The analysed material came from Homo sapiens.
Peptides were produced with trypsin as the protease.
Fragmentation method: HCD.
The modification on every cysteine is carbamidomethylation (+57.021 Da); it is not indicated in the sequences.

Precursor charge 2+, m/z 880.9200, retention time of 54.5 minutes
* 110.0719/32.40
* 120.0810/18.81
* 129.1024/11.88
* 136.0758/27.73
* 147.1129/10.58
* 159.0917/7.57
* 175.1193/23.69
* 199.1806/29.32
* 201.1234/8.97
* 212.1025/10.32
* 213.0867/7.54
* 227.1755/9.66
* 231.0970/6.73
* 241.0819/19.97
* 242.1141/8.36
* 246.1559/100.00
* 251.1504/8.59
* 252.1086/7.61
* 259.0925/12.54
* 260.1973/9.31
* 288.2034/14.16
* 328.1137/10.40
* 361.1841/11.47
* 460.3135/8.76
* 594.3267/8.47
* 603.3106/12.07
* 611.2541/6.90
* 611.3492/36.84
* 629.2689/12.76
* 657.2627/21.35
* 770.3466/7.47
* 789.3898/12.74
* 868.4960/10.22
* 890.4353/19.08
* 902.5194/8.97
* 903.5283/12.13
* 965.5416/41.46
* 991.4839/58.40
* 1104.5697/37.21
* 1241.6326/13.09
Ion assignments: y1 +R 175.1193, y2 +A 246.1559, y3 +D 361.1841, y5 +LE 603.3106, y6 +W 789.3898, y7 +T 890.4353, y8 +T 991.4839, y9 +L 1104.5697, y10 +H 1241.6326, b2 +[Acetyl]-DT 259.0925, b5 +FNH 657.2627, b6 +L 770.3466, b2-18 241.0819, a2 231.0970, a5 629.2689, int(HL) 251.1504, int(NH) 252.1086, imm H 110.0719, imm F 120.0810, imm W 159.0917
ID: [Acetyl]-DTFNHLTTWLEDAR
Conf.: firm, 99%
Modified residues: acetylation on the N-terminus
Formula: C78H113N21O26
Share of listed intensity explained: 60%
Backbone bonds with an ion: 10 of 13
Protein: Ras-related protein Rab-2A (RAB2A, P61019)